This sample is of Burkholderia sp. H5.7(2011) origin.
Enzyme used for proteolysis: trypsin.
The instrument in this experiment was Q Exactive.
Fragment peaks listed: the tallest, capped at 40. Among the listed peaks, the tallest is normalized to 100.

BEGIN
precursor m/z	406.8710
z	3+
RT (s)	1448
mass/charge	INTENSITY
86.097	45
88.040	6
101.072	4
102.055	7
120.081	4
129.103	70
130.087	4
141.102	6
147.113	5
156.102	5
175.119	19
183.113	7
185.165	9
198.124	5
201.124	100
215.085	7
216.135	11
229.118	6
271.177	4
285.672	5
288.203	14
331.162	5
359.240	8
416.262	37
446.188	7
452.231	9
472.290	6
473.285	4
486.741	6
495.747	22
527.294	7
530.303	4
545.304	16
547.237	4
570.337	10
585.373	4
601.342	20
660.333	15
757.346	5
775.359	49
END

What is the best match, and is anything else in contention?
DLSKDDEGALR (very strong, 99%)

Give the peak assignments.
* 86.10 = Imm-L/I
* 88.04 = a1
* 102.06 = Imm-E
* 175.12 = y1
* 198.12 = int(SK-H2O)
* 201.12 = a2
* 216.14 = int(SK)
* 229.12 = b2
* 271.18 = y2-NH3
* 288.20 = y2
* 331.16 = int(SKD)
* 359.24 = y3
* 416.26 = y4
* 446.19 = int(SKDD)
* 452.23 = y8²⁺
* 486.74 = y9-H2O²⁺
* 495.75 = y9²⁺
* 527.29 = y5-H2O
* 545.30 = y5
* 660.33 = y6
* 757.35 = y7-H2O
* 775.36 = y7